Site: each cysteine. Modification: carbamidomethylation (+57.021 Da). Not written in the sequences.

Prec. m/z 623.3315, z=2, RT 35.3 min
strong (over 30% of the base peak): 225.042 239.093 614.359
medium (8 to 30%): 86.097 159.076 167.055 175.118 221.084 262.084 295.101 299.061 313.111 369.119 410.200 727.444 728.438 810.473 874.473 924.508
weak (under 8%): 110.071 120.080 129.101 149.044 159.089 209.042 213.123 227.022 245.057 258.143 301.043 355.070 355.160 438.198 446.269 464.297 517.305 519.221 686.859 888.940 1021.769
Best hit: TGVNM(+15.99)LPATVAR 99%
Elemental formula: C52H92N16O17S | Monoisotopic mass: 1244.6547 Da | Error: -5.0 ppm | Backbone bonds with an ion: 8 of 11 | From protein: 4-hydroxy-tetrahydrodipicolinate synthase (dapA, A0A0K2G8B5) | Protein positions: 138-149 | Neutral mass: 1244.648 Da | Order taken from the database: T1-G2, T9-A11
Explained peaks:
175.118 y1+
446.269 y4+
517.305 y5+
614.359 y6+
727.444 y7+
874.473 y8+
159.076 b2+
258.143 b3+
519.221 b5+
810.473 y8-CH4SO+
355.160 b4-NH3+
86.097 imm. L/I

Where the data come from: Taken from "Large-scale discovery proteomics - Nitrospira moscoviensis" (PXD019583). The sample originates from Nitrospira moscoviensis. Recorded for this sample: run type: fraction series; strain: M-1; genome: NZ_CP011801.1; material: cells; medium: NOB mineral salts medium with nitrite; setting: membrane bioreactor, steady state; extract: soluble protein fraction, high pH reversed-phase fractionated; fraction: high pH fraction 5. The enzyme used for digestion was trypsin. Note that the instrument was Q Exactive.